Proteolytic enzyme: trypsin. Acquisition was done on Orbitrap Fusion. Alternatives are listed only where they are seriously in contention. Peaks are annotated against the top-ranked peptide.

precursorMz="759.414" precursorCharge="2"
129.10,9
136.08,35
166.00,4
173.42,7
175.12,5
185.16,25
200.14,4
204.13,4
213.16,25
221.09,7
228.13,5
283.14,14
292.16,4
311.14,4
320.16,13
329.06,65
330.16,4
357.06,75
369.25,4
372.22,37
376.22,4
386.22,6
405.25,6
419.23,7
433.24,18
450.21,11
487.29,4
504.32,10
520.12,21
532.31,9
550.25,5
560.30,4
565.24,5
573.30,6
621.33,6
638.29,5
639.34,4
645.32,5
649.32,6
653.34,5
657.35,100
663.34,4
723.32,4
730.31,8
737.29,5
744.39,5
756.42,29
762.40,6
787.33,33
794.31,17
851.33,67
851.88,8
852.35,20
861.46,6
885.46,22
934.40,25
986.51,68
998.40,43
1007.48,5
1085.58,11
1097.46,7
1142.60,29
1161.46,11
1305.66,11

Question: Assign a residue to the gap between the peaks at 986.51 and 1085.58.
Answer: The match is valine (V): gap 99.07, residue mass 99.07.

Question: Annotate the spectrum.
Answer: y1-H2O 129.10; imm Y 136.08; a2 185.16; y2 204.13; b2 213.16; int YG 221.09; int YGV 320.16; int VTE 330.16; y4 372.22; b3 376.22; a4 405.25; b4 433.24; a5 504.32; b5 532.31; y6 560.30; y7-H2O 639.34; y13^2+ 653.34; y7 657.35; b7-H2O 744.39; y8 756.42; b7 762.40; b8 861.46; y9 885.46; y10 986.51; y11 1085.58; y12 1142.60; y13 1305.66

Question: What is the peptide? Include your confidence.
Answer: VLYGVTEVPSTPAGK
Chance of being right: 0.99

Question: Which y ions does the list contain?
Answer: y2, y4, y6, y7, y8, y9, y10, y11, y12 and y13.

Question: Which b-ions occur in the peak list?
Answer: b2, b3, b4, b5, b7 and b8.

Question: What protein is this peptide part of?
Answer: Large ribosomal subunit protein bL17 (rplQ, A0A3E2V8I2, Enterocloster citroniae), residues 114 to 128; the same sequence is also encoded elsewhere (other genes: 1).